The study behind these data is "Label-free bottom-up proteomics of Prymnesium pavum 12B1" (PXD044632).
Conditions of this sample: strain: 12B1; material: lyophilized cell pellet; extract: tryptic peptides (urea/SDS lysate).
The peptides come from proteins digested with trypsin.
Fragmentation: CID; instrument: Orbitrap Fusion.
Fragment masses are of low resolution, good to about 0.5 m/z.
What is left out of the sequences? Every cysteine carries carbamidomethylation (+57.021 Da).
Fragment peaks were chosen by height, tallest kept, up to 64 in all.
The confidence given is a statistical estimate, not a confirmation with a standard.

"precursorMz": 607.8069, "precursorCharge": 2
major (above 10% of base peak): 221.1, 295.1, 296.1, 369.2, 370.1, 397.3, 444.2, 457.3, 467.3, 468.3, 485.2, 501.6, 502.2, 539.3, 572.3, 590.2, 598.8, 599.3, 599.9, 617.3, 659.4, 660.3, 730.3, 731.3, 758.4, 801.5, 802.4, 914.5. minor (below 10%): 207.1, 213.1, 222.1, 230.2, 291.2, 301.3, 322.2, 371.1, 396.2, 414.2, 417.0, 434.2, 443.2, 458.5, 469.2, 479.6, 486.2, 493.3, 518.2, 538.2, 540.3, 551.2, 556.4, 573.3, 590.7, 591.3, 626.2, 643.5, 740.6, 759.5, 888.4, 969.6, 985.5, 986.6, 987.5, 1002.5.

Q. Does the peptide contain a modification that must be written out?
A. No modification to report.

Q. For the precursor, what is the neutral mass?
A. The neutral mass is 1213.599 Da, from (m/z − 1.00728) × 2.

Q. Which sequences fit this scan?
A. QTALAASDPANR
Match confidence: secure

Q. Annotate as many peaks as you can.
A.
457.3,y4
572.3,y5
659.4,y6
730.3,y7
801.5,y8
914.5,y9
985.5,y10
493.3,y10^2
230.2,b2
301.3,b3
414.2,b4
485.2,b5
556.4,b6
643.5,b7
758.4,b8
213.1,b2-17
396.2,b4-18
397.3,b4-17
467.3,b5-18
468.3,b5-17
539.3,b6-17
598.8,parent-18^2
458.5,y4+i
469.2,b5-17+i
486.2,b5+i
540.3,b6-17+i
573.3,y5+i
660.3,y6+i
731.3,y7+i
759.5,b8+i
802.4,y8+i
986.6,y10+i

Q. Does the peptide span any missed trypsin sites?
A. It has none.

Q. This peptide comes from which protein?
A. J domain-containing protein (AB1Y20_012132, A0AB34IPQ1), residues 156 to 167.

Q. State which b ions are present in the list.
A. b2, b3, b4, b5, b6, b7 and b8.